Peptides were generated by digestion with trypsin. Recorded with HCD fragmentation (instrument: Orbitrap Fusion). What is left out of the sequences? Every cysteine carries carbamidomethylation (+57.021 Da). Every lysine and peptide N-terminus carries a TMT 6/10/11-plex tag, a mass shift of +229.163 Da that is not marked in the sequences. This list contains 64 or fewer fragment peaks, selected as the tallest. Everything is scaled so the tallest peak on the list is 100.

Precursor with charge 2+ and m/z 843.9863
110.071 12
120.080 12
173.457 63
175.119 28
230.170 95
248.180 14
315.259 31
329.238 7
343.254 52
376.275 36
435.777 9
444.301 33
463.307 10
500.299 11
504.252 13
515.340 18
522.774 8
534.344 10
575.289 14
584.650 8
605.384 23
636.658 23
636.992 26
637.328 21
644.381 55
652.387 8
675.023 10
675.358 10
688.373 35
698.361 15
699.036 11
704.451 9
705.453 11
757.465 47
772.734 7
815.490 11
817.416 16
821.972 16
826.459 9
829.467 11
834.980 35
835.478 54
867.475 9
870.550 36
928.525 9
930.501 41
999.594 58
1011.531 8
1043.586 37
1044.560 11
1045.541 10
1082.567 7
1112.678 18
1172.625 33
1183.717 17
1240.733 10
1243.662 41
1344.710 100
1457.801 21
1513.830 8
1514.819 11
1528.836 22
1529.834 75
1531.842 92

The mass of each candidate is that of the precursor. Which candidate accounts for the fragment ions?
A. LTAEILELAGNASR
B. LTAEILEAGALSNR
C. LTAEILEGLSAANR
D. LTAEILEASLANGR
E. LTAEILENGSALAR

Candidate A, LTAEILELAGNASR.

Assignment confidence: very strong, 99%
Interpreted peaks:
- 175.119: y1
- 230.170: tag ion
- 315.259: a1
- 343.254: b1
- 444.301: b2
- 504.252: y5
- 515.340: b3
- 575.289: y6
- 644.381: b4
- 688.373: y7
- 757.465: b5
- 817.416: y8
- 834.980: p-H2O 2+
- 835.478: p-H2O 2+ M+1
- 870.550: b6
- 930.501: y9
- 999.594: b7
- 1043.586: y10
- 1112.678: b8
- 1172.625: y11
- 1183.717: b9
- 1240.733: b10
- 1243.662: y12
- 1344.710: y13